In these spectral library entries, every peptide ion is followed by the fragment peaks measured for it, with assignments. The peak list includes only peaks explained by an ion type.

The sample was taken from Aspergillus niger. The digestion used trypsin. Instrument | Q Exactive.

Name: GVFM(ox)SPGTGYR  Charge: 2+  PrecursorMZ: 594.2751
120.081	999	F immonium
129.102	457	a2
136.075	215	Y immonium
175.119	100	y1
304.164	118	b3
553.270	82	y5
650.324	483	y6
719.343	103	y7-H2O
737.355	365	y7
820.390	147	y8-CH4SO
Reliability: high